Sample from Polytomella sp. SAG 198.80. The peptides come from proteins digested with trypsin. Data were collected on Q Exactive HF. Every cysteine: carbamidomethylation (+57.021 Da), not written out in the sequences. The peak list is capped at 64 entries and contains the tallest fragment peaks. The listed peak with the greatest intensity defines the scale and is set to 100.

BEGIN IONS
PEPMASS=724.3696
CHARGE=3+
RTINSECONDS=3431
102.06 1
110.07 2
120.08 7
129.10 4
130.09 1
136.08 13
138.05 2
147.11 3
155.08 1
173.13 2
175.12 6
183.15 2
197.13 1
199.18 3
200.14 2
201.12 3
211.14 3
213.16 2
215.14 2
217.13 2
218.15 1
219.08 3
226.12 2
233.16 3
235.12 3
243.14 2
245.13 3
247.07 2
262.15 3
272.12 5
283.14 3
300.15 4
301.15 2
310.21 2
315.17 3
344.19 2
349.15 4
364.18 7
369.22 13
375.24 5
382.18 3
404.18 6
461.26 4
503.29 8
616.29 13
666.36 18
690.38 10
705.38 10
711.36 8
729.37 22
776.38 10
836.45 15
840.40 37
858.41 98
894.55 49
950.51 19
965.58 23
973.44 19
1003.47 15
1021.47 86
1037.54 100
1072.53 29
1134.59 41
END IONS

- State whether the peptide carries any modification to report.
  None.

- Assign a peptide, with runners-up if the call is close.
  {"HPFAYIEYLSNLGYQISR": "secure"}

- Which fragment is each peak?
  102.06 -> immonium E, 110.07 -> immonium H, 120.08 -> immonium F, 136.08 -> immonium Y, 173.13 -> int. LS-CO, 175.12 -> y1, 201.12 -> int. LS, 215.14 -> int. IE-CO, 235.12 -> b2, 243.14 -> int. IE, 245.13 -> y2-NH3, 262.15 -> y2, 315.17 -> int. LSN, 349.15 -> int. GYQ, 364.18 -> b3-H2O, 375.24 -> y3, 382.18 -> b3, 503.29 -> y4, 616.29 -> b5, 666.36 -> y5, 705.38 -> y6-H2O, 711.36 -> b6-H2O, 729.37 -> b6, 836.45 -> y7, 840.40 -> b7-H2O, 858.41 -> b7, 950.51 -> y8, 1003.47 -> b8-H2O, 1021.47 -> b8, 1037.54 -> y9

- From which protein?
  Uncharacterized protein (PPAR00522_LOCUS21329, A0A7S0VPK2, Polytomella parva), residues 41 to 58.

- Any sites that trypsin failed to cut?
  Zero missed sites.